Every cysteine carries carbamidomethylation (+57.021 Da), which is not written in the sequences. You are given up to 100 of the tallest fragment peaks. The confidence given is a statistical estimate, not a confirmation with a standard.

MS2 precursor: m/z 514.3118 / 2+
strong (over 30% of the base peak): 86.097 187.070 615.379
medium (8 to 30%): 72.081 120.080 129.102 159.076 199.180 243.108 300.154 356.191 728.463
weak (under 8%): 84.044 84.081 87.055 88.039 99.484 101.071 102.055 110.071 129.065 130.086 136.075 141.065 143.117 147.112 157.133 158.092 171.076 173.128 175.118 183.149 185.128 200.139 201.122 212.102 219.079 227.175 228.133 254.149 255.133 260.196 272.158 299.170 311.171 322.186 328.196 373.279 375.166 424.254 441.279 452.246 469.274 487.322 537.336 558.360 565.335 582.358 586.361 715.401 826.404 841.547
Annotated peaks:
| m/z | ion |
|---|---|
| 147.11 | y1 |
| 260.20 | y2 |
| 373.28 | y3 |
| 487.32 | y4 |
| 558.36 | y5 |
| 615.38 | y6 |
| 728.46 | y7 |
| 841.55 | y8 |
| 187.07 | b2 |
| 300.15 | b3 |
| 129.10 | y1-H2O |
| 130.09 | y1-NH3 |
| 452.25 | b5-H2O |
| 88.04 | a1 |
| 159.08 | a2 |
| 272.16 | a3 |
| 101.07 | internal GA-CO |
| 129.07 | internal GA |
| 157.13 | internal AL-CO |
| 185.13 | internal AL |
| 199.18 | internal LI-CO |
| 200.14 | internal NL-CO |
| 227.18 | internal LI |
| 228.13 | internal NL |
| 243.11 | internal GAN |
| 299.17 | internal ANL |
| 356.19 | internal IGAN |
| 84.08 | immonium K-NH3 |
| 86.10 | immonium L/I |
| 87.06 | immonium N |
Sequence: DALIGANLLK [secure, 99%]
Modifications: none
Chemical formula: C46H82N12O14
Monoisotopic mass: 1026.6073 Da
Intensity explained: 73%
Bonds covered: 8 of 9
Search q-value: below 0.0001
Protein: Uncharacterized protein (PTTT1_LOCUS38348, A0A8J9SCZ0)
Residues: 99-108
Species: Phaeodactylum tricornutum
Measured neutral mass: 1026.609 Da

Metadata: The sample analysed here came from Phaeodactylum tricornutum. The sample: material: cells. Digested with trypsin. Measurements were performed with Q Exactive Plus as the instrument.